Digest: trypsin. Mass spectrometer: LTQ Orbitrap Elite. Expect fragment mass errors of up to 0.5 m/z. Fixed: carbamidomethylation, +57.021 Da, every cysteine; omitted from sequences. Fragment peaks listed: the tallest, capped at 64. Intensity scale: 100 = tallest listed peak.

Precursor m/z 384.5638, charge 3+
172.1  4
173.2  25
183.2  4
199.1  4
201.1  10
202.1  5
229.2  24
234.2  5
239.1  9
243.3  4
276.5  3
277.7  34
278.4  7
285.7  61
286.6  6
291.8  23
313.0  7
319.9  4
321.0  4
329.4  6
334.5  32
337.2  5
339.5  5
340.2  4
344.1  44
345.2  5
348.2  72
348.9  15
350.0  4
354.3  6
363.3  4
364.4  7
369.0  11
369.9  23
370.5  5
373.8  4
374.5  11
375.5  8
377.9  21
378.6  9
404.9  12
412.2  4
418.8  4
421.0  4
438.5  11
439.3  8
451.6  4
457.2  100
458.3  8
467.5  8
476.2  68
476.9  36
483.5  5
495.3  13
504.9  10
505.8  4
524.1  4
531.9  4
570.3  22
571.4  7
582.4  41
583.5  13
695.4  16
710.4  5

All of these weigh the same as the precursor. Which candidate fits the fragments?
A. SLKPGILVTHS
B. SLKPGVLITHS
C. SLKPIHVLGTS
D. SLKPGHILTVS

B = SLKPGVLITHS. In terms of matched b and y ions, the counts are 12 for A, 19 for B, 6 for C and 9 for D.

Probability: 99%
Fragment assignments: 457.2: y4+; 348.2: b7++; 476.2: y9++; 285.7: y5++; 344.1: y3+; 582.4: b6+; 229.2: y4++; 291.8: b6++; 570.3: y5+; 695.4: b7+; 583.5: b6+ 13C; 404.9: b8++; 201.1: b2+; 458.3: y4+ 13C; 571.4: y5+ 13C; 412.2: y8++